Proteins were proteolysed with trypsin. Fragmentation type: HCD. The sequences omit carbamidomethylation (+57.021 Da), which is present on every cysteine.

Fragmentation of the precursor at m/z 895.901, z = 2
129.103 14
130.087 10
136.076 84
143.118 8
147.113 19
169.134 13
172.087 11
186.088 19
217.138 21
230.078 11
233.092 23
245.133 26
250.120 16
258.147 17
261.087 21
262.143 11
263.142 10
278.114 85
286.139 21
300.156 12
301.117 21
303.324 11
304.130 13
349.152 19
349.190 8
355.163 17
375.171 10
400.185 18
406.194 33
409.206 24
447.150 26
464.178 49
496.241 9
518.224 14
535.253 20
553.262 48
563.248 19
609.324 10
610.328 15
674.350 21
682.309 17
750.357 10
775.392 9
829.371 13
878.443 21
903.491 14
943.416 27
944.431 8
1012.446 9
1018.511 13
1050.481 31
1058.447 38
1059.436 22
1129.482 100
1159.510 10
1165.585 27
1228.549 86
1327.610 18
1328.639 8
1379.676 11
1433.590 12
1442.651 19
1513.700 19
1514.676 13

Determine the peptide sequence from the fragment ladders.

From precursor m/z 895.901 and charge 2+, the neutral mass comes to 1789.787 Da.

We read the y series from the C-terminus, starting from water plus a proton (19.018):
y1 147.113: +128.095 = K
y2 262.143: +115.030 = D
y4 406.194: +144.051 = a mass that would fit G + S
y5 553.262: +147.068 = F
y6 682.309: +129.047 = E
y7 829.371: +147.062 = F
y8 943.416: +114.045 = N
y9 1058.447: +115.031 = D
y10 1129.482: +71.035 = A
y11 1228.549: +99.067 = V
y12 1327.610: +99.061 = V
From the last y ion up to MH+: 463.18 = an unresolved gap

b series, N-terminal residue first, counted from a proton (1.007):
b2 278.114: +277.107 = a mass that would fit N + Y
b3 349.152: +71.038 = A
b4 464.178: +115.026 = D
b5 563.248: +99.070 = V

That gives {277.107}ADVVADNFEF{144.051}DK; these steps do not settle the rest.

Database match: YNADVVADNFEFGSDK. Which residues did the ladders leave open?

277.107: YN, 277.106 by calculation
144.051: GS, 144.053 by calculation
Its calculated mass is 1789.780 Da, and the precursor gives 1789.787.

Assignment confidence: 99%
Fragment annotation: 129.103 y1-H2O; 130.087 y1-NH3; 136.076 Y immonium; 147.113 y1; 186.088 int(NA); 230.078 int(DN); 250.120 a2; 261.087 b2-NH3; 262.143 y2; 278.114 b2; 286.139 int(ADV); 301.117 int(NAD); 349.152 b3; 400.185 int(NADV); 406.194 y4; 447.150 b4-NH3; 464.178 b4; 535.253 y5-H2O; 553.262 y5; 563.248 b5; 682.309 y6; 829.371 y7; 943.416 y8; 1058.447 y9; 1129.482 y10; 1228.549 y11; 1327.610 y12; 1513.700 y14